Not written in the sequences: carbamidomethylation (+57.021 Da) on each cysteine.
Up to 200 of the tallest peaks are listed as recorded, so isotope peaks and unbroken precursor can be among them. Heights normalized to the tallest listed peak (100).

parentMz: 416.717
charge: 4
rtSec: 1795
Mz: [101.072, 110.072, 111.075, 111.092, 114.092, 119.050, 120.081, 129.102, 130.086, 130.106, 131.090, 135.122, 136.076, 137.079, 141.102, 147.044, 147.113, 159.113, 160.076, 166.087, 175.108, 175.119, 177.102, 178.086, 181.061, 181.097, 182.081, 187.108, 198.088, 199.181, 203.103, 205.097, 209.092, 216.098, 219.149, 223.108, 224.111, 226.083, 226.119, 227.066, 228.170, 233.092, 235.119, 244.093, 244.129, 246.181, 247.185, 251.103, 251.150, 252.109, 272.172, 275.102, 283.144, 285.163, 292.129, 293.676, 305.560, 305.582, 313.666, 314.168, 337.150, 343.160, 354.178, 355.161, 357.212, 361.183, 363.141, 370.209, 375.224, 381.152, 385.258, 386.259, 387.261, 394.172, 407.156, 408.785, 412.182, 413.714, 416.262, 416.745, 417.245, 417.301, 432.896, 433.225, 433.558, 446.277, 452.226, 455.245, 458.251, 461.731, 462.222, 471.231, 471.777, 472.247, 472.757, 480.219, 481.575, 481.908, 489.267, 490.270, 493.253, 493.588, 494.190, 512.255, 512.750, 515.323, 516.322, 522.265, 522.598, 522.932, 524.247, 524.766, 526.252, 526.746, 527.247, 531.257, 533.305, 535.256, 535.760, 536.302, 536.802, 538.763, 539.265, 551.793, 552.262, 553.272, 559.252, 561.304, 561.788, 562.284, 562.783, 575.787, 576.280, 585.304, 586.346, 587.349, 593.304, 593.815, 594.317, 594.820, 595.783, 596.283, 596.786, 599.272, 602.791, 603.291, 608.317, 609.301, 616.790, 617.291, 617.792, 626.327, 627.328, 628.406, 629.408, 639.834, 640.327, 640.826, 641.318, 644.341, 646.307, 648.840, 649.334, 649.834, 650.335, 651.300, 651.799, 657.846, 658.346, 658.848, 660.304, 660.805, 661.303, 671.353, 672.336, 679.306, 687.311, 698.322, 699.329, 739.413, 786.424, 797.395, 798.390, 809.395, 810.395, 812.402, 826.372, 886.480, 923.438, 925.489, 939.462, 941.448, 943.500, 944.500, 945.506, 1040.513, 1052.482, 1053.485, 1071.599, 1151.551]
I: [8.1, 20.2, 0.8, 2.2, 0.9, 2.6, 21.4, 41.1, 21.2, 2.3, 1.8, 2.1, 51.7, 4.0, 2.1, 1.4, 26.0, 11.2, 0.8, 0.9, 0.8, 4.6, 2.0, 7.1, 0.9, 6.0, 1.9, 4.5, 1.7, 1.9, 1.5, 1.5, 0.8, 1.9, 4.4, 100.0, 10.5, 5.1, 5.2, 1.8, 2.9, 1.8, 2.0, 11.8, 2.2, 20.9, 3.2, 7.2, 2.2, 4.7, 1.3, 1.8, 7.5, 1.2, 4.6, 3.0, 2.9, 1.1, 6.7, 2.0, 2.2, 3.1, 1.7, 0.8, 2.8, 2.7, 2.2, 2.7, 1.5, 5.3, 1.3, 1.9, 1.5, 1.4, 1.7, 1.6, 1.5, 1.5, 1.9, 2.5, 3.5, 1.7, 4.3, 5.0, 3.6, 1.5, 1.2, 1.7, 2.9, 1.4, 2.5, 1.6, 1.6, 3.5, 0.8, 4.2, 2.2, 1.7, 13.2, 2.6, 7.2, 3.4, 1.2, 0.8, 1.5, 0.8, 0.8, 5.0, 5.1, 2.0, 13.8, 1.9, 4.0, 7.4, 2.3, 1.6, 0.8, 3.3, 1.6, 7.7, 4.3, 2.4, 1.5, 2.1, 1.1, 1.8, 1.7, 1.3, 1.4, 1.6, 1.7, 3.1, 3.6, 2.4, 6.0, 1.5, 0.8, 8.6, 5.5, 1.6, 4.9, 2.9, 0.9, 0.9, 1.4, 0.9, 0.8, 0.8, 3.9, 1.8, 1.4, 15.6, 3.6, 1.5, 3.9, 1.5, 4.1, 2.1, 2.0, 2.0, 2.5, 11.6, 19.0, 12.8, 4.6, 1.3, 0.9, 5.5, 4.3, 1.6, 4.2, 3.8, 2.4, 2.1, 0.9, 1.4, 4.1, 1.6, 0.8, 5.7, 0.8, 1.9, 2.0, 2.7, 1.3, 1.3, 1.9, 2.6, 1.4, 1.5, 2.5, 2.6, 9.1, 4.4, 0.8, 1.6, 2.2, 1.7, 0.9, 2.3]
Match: VSYQDKGFLHNEVK
Probability correct: 99%
Modified residues: none
Molecular formula: C75H114N20O23
Cleavages seen: 13 of 13
Source protein: Proteoglycan 4 (Prg4, Q9JM99)
Protein's organism: Mus musculus
Measured neutral mass: 1662.839 Da
Residues whose order the peaks leave open: none
Peaks accounted for: 223.11 -> internal-SY-CO | 136.08 -> imm Y | 129.10 -> y1-H2O | 147.11 -> y1 | 120.08 -> imm F | 130.09 -> y1-NH3 | 246.18 -> y2 | 110.07 -> imm H | 649.33 -> y11-NH3++ | 626.33 -> y5 | 489.27 -> y4 | 649.83 -> y11-NH3++ 13C | 244.09 -> internal-QD | 648.84 -> y11-H2O++ | 159.11 -> a2 | 224.11 -> internal-SY-CO 13C | 943.50 -> y8 | 593.82 -> y10++ | 101.07 -> imm Q | 536.30 -> y9++ | 493.25 -> y12+++ | 251.10 -> internal-SY | 313.67 -> y5++ | 739.41 -> y6 | 657.85 -> y11++ | 594.32 -> y10++ 13C | 381.15 -> internal-HNE | 522.60 -> y13+++ 13C | 522.27 -> y13+++ | 252.11 -> internal-HN | 292.13 -> internal-YQ | 650.34 -> y11-NH3++ 13C2 | 187.11 -> b2 | 944.50 -> y8 13C | 536.80 -> y9++ 13C | 658.35 -> y11++ 13C | 480.22 -> internal-HNEV | 137.08 -> imm Y 13C | 627.33 -> y5 13C | 493.59 -> y12+++ 13C | 247.19 -> y2 13C | 343.16 -> internal-NEV | 228.17 -> y2-H2O | 357.21 -> y3-H2O | 370.21 -> y6++ | 361.18 -> b6++ | 886.48 -> y7 | 490.27 -> y4 13C | 585.30 -> y10-NH3++ | 130.11 -> y1-H2O 13C | 244.13 -> internal-DK | 251.15 -> internal-LH | 363.14 -> internal-HNE-H2O | 177.10 -> internal-GF-CO | 314.17 -> y5++ 13C | 522.93 -> y13+++ 13C2 | 216.10 -> internal-QD-CO | 131.09 -> y1-NH3 13C | 233.09 -> internal-SY-H2O | 407.16 -> internal-YQD | 594.82 -> y10++ 13C2 | 658.85 -> y11++ 13C2 | 205.10 -> internal-GF | 446.28 -> internal-KGFL | 375.22 -> y3 | 925.49 -> y8-H2O | 494.19 -> internal-SYQD | 1071.60 -> y9 | 608.32 -> y5-H2O | 945.51 -> y8 13C2 | 111.08 -> imm H 13C | 609.30 -> y5-NH3

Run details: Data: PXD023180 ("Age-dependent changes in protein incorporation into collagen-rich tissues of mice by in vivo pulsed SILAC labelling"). Taxonomy: Mus musculus. Conditions of this sample: treatment: pulsed SILAC heavy lysine diet. Proteolysis: trypsin. Peptide fragmentation: HCD.